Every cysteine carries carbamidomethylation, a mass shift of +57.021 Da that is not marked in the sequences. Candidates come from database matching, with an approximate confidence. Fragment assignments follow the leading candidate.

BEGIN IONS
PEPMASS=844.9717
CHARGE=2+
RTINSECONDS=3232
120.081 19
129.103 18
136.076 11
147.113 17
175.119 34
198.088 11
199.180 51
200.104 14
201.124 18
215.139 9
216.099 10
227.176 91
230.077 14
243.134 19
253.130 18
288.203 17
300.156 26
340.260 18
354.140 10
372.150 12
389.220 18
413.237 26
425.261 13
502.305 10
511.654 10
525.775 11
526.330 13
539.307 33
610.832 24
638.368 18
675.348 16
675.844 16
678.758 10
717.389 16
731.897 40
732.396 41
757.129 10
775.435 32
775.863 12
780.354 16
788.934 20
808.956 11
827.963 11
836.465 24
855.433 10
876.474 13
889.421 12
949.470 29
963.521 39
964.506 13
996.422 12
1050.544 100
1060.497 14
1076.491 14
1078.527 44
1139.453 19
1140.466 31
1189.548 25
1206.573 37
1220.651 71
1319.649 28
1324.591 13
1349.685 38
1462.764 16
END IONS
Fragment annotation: 175.119 = y1 | 199.180 = a2 | 201.124 = internal IS | 215.139 = internal LE-CO | 227.176 = b2 | 243.134 = internal LE | 288.203 = y2 | 300.156 = internal LEG | 340.260 = b3 | 413.237 = internal LLEG | 425.261 = y3 | 525.775 = y9++ | 526.330 = b5 | 539.307 = y4 | 610.832 = y11++ | 638.368 = y5 | 675.348 = y12++ | 675.844 = y12++ isotope | 731.897 = y13++ | 732.396 = y13++ isotope | 775.435 = y6 | 836.465 = parent-NH3++ | 876.474 = y7 | 963.521 = y8 | 1050.544 = y9 | 1220.651 = y11 | 1349.685 = y12 | 1462.764 = y13
Proposed peptide: LLLEGISSTHVNHLR, probability 0.90
Modifications: none | Formula: C74H125N23O22 | Matched intensity: 59% | Bond coverage: 13 of 14 | From protein: Endophilin-B2 (Sh3glb2, Q8R3V5) | Organism: Mus musculus

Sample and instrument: The sample material stems from Mus musculus. The sample: material: brain tryptic digest; dose: 100 ng peptide injected. The proteins were cleaved with trypsin. How were the spectra acquired? On Q Exactive, using HCD.